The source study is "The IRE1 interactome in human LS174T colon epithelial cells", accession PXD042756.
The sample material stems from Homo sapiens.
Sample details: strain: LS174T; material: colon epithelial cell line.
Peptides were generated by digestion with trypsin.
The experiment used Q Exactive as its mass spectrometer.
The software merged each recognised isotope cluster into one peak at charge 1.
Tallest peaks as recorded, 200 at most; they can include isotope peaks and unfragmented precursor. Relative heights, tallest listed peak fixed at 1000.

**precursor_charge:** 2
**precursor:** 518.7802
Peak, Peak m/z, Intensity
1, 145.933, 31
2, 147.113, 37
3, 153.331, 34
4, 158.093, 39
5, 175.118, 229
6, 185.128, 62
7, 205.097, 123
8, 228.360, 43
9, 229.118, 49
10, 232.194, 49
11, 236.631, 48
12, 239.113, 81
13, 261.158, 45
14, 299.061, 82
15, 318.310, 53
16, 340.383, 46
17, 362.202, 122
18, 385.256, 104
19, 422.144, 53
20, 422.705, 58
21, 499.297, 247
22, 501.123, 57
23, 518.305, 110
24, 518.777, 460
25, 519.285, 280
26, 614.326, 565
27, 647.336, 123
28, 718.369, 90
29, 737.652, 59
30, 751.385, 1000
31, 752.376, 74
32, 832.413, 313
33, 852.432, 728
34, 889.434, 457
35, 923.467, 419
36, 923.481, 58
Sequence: LATHDNPLR
How sure: firm
Close rivals: nothing close
Modified residues: none; Precursor error: -0.3 ppm; Explained intensity: 61%; Bond coverage: 7 of 8; Protein's organism: Homo sapiens; Precursor neutral mass: 1035.546 Da
Annotated peaks: y_1-NH3 at 158.093, y_1 at 175.118, b_2 at 185.128, int. TH at 239.113, y_3 at 385.256, y_4 at 499.297, precursor++ at 518.777, y_5 at 614.326, y_6 at 751.385, y_7 at 852.432, y_8 at 923.467